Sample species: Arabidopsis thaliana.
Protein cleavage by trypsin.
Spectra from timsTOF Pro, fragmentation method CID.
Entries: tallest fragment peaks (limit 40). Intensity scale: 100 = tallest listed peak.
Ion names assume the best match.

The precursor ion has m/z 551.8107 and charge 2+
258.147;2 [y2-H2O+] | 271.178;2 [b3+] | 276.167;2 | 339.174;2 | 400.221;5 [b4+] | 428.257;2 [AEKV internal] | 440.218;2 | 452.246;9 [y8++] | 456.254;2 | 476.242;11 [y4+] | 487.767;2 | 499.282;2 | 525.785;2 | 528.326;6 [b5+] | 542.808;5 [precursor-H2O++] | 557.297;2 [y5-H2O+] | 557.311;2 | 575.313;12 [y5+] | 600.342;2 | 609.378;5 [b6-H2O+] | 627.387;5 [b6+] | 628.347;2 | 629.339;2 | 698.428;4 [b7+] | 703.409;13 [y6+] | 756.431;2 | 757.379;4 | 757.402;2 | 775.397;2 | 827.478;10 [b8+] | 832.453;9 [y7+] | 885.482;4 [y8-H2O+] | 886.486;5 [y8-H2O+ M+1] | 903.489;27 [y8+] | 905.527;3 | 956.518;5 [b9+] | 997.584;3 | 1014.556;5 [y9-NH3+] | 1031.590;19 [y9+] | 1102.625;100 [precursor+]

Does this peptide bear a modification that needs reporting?
None.

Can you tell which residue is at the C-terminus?
Lysine, i.e. K.

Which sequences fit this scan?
{"AKAEKVAEEK": "confident"}

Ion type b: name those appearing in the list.
b3, b4, b5, b6, b7, b8 and b9.

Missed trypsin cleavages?
2, located after K2 and K5.

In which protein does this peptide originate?
Large ribosomal subunit protein uL13z (RPL13AA, Q9SFU1), residues 184 to 193 (other genes whose proteins hold it: 3).